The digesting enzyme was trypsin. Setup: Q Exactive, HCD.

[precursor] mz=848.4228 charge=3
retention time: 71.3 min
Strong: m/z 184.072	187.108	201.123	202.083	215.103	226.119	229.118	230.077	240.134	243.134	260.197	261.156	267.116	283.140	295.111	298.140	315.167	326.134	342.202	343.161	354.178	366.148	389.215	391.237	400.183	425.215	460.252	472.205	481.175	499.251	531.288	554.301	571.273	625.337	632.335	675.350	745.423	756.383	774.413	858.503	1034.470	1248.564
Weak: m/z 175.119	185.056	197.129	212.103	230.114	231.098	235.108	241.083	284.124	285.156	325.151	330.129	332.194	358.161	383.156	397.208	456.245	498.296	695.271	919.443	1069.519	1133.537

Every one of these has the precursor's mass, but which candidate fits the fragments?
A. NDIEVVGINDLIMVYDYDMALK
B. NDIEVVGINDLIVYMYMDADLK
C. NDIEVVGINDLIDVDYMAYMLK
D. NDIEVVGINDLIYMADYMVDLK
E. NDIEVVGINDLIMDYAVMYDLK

C, that is, NDIEVVGINDLIDVDYMAYMLK.

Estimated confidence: 99%
Peak annotations: y2 = 260.20, y3 = 391.24, y4 = 554.30, y5 = 625.34, y6 = 756.38, y7 = 919.44, y8 = 1034.47, y9 = 1133.54, y10 = 1248.56, b2 = 230.08, b3 = 343.16, b4 = 472.21, b5 = 571.27, b10 = 1069.52, b3-H2O = 325.15, b3-NH3 = 326.13, a2 = 202.08, a3 = 315.17, DV-CO internal = 187.11, DI-CO internal = 201.12, DV internal = 215.10, DI internal = 229.12, AY internal = 235.11, IE internal = 243.13, YM-CO internal = 267.12, GIN internal = 285.16, YM internal = 295.11, DVD internal = 330.13, IEV internal = 342.20, DIE internal = 358.16, YMA internal = 366.15, GIND internal = 400.18, INDL internal = 456.25, DYMA internal = 481.18